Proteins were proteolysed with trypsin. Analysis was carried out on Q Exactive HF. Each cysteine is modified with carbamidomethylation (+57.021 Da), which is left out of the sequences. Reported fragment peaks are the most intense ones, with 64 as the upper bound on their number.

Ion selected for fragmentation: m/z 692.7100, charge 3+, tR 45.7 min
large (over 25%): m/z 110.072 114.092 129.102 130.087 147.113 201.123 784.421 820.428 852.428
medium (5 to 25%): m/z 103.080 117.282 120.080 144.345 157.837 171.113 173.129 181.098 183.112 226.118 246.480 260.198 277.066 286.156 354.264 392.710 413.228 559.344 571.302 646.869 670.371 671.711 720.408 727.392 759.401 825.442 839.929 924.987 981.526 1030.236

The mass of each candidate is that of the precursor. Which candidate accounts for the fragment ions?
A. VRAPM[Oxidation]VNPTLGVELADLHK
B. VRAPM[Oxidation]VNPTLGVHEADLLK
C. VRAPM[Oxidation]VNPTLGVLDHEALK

B
The matched b and y ions number 10 for A, 14 for B and 11 for C.

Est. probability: 90%
Fragment matches:
- y1, 147.113
- y2, 260.198
- y5, 559.344
- y7, 825.442
- y7^2+, 413.228
- y9, 981.526
- y12^2+, 646.869
- b5, 571.302
- b5^2+, 286.156
- b6, 670.371
- b7, 784.421
- b7^2+, 392.710
- b14^2+, 759.401
- b16^2+, 852.428
- y1-H2O, 129.102
- y1-NH3, 130.087
- b2-NH3^2+, 120.080
- int. LG, 171.113
- immonium H, 110.072